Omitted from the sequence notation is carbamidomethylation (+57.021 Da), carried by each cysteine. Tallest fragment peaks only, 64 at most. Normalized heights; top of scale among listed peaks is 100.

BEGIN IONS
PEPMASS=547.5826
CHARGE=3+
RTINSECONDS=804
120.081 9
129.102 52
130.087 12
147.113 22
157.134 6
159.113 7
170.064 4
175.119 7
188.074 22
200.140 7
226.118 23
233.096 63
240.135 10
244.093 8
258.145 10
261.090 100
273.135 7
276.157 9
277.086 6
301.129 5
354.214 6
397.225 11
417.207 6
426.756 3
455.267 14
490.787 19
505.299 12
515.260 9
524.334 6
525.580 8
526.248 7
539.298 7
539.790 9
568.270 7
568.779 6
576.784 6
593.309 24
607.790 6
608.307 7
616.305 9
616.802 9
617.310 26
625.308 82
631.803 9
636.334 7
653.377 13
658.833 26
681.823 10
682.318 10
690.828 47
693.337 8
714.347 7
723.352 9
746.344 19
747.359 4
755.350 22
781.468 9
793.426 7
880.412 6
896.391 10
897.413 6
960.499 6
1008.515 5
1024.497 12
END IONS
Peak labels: 147.113 y1+ | 276.157 y2+ | 505.299 y4+ | 1024.497 y8+ | 576.784 y9++ | 625.308 y10++ | 417.207 y10+++ | 690.828 y11++ | 755.350 y12++ | 261.090 b2+ | 129.102 y1-H2O+ | 130.087 y1-NH3+ | 258.145 y2-H2O+ | 960.499 y8-CH4SO+ | 568.270 y9-NH3++ | 593.309 y10-CH4SO++ | 616.305 y10-H2O++ | 658.833 y11-CH4SO++ | 681.823 y11-H2O++ | 682.318 y11-NH3++ | 723.352 y12-CH4SO++ | 746.344 y12-H2O++ | 233.096 a2+ | 526.248 parent-CH4SO+++ | 226.118 int PQ | 277.086 int EM(ox) | 354.214 int PQK | 616.802 y10-H2O++ isotope
Assignment: MEMPQKDEM(ox)TKEK (prob. 75%) or MEM(ox)PQKDEMTKEK (prob. 25%)
Protein: Uncharacterized protein (A0A7M7IMA8)

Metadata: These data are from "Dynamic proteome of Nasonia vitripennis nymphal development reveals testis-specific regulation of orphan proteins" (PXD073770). The sample analysed here came from Nasonia vitripennis. Digestion protease: trypsin. Mass spectrometer: Q Exactive HF.